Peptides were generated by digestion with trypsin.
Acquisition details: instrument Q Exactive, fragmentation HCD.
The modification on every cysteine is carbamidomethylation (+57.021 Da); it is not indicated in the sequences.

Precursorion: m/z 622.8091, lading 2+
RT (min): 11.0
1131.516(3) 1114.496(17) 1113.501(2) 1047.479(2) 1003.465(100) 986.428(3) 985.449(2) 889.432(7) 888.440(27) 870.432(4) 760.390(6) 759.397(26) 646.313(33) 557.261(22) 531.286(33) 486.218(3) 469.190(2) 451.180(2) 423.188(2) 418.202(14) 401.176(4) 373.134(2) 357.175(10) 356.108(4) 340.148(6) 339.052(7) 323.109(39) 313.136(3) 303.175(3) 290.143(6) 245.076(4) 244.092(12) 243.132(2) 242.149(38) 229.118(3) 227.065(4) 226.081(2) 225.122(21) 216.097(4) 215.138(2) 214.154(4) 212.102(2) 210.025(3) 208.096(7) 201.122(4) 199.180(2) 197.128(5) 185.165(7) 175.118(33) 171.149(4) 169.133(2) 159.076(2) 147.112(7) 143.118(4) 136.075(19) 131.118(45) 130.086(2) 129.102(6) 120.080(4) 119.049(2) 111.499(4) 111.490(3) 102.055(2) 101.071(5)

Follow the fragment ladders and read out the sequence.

The neutral mass of the precursor (m/z 622.8091, 2+) is 1243.604 Da.

Here is the y series, read from the C-terminus and starting from water plus a proton (19.018):
y1 175.118: +156.100 = R
y2 290.143: +115.025 = D
y3 418.202: +128.059 = Q
y4 531.286: +113.084 = L/I
y5 646.313: +115.027 = D
y6 759.397: +113.084 = L/I
y7 888.440: +129.043 = E
y8 1003.465: +115.025 = D
y9 1131.516: +128.051 = Q
End of the y ladder to MH+: 113.09 = L/I

We read the b series from the N-terminus, starting from a proton (1.007):
b2 242.149: +241.142 = a gap, perhaps L/I + Q
b3 357.175: +115.026 = D
b4 486.218: +129.043 = E

Matched to LQDELDIQDR, 1243.604 Da calc. The ladders do not distinguish L from I.

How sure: high, 99%
Identified fragments:
101.071,Q immonium
102.055,E immonium
175.118,y1
201.122,int LD-CO
214.154,a2
215.138,int EL-CO
216.097,int QD-CO
225.122,b2-NH3
227.065,int DE-H2O
229.118,int LD
242.149,b2
243.132,int EL
244.092,int QD
245.076,int DE
290.143,y2
340.148,b3-NH3
357.175,b3
373.134,int QDE
401.176,y3-NH3
418.202,y3
469.190,b4-NH3
486.218,b4
531.286,y4
557.261,y9-H2O(2+)
646.313,y5
759.397,y6
870.432,y7-H2O
888.440,y7
985.449,y8-H2O
1003.465,y8
1114.496,y9-NH3
1131.516,y9